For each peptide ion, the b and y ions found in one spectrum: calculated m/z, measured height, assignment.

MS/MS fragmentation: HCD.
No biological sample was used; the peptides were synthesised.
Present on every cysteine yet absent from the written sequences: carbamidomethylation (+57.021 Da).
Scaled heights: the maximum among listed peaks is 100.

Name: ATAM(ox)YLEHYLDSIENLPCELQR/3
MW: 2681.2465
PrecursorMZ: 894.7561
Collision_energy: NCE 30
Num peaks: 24
173.092 2 b2
175.119 3 y1
303.178 3 y2
391.165 3 b4
401.697 25 y6(2+)
416.262 3 y3
458.239 2 y7(2+)
545.304 3 y4
662.798 7 b11(2+)
705.335 5 y5
706.314 9 b12(2+)
802.388 100 y6
827.377 3 b14(2+)
915.472 6 y7
933.413 3 b8
940.940 7 b16(2+)
1029.515 15 y8
1096.477 4 b9
1158.557 15 y9
1209.561 5 b10
1324.588 5 b11
1411.620 4 b12
1473.700 2 y12
1524.704 2 b13

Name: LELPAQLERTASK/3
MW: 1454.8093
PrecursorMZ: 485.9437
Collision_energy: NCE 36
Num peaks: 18
147.113 12 y1
234.145 15 y2
243.134 98 b2
305.182 3 y3
356.218 2 b3
402.732 3 y7(2+)
406.230 4 y4
466.762 10 y8(2+)
502.280 21 y9(2+)
550.807 100 y10(2+)
562.331 13 y5
607.349 14 y11(2+)
671.870 1 y12(2+)
691.373 23 y6
804.457 46 y7
932.516 42 y8
1003.553 55 y9
1100.606 19 y10

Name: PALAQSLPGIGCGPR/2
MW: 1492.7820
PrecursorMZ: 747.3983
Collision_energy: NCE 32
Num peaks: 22
169.097 30 b2
175.119 1 y1
272.172 1 y2
282.181 26 b3
329.193 2 y3
353.218 14 b4
407.205 2 y8(2+)
481.277 7 b5
489.224 1 y4
546.245 7 y5
568.309 7 b6
659.329 1 y6
681.393 3 b7
716.351 4 y7
813.404 100 y8
926.488 17 y9
1013.520 38 y10
1141.578 26 y11
1165.603 2 b12
1212.615 28 y12
1325.699 7 y13
1396.737 3 y14

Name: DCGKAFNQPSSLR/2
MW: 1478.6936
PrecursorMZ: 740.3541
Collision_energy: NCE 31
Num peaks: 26
175.119 16 y1
276.065 27 b2
288.203 4 y2
333.086 13 b3
375.235 5 y3
401.214 6 y7(2+)
461.181 13 b4
462.267 5 y4
474.749 1 y8(2+)
532.218 31 b5
559.320 84 y5
574.315 20 y10(2+)
602.825 31 y11(2+)
679.287 15 b6
682.841 58 y12(2+)
687.378 25 y6
793.330 5 b7
801.421 45 y7
921.388 8 b8
948.490 68 y8
1019.527 100 y9
1105.473 1 b10
1147.622 6 y10
1192.505 1 b11
1204.643 17 y11
1305.589 1 b12

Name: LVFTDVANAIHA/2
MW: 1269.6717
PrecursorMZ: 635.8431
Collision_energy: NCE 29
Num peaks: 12
213.160 73 b2
227.114 56 y2
340.198 8 y3
360.228 5 b3
411.235 8 y4
525.278 17 y5
576.303 6 b5
596.315 50 y6
695.383 21 y7
810.410 54 y8
911.458 62 y9
1058.526 100 y10

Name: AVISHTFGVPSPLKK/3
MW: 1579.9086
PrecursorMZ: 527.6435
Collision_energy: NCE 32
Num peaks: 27
147.113 14 y1
171.113 27 b2
243.176 3 y4(2+)
275.208 12 y2
284.197 2 b3
335.218 68 y6(2+)
371.229 3 b4
384.753 1 y7(2+)
407.216 3 b8(2+)
456.751 1 b9(2+)
485.345 47 y4
508.288 4 b5
537.321 1 y10(2+)
572.377 18 y5
605.851 13 y11(2+)
609.336 9 b6
649.367 16 y12(2+)
669.429 100 y6
705.909 50 y13(2+)
755.443 7 y14(2+)
756.404 4 b7
813.425 60 b8
825.519 9 y8
912.494 17 b9
972.588 9 y9
1073.635 9 y10
1210.694 1 y11

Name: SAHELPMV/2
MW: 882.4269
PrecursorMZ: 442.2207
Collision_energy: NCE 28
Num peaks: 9
118.086 76 y1
249.127 13 y2
296.135 11 b3
318.161 71 b6(2+)
346.180 15 y3
425.178 43 b4
538.262 100 b5
635.315 46 b6
766.355 30 b7

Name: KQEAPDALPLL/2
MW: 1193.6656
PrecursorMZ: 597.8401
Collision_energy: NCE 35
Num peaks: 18
132.102 8 y1
245.186 27 y2
257.161 4 b2
335.164 1 b6(2+)
342.239 100 y3
370.682 6 b7(2+)
386.203 5 b3
427.224 3 b8(2+)
455.323 3 y4
457.241 13 b4
475.751 4 b9(2+)
554.293 2 b5
669.320 10 b6
738.440 1 y7
740.357 39 b7
853.441 78 b8
950.494 1 b9
1063.578 3 b10

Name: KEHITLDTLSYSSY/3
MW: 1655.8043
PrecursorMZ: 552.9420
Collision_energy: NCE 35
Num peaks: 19
182.081 100 y1
258.145 2 b2
269.113 31 y2
305.171 2 b5(2+)
356.145 2 y3
395.204 5 b3
419.227 5 b7(2+)
469.751 11 b8(2+)
508.288 7 b4
526.293 6 b9(2+)
569.809 6 b10(2+)
609.336 3 b5
651.340 2 b11(2+)
722.420 3 b6
738.372 2 b13(2+)
837.446 4 b7
938.494 7 b8
1051.578 4 b9
1138.610 4 b10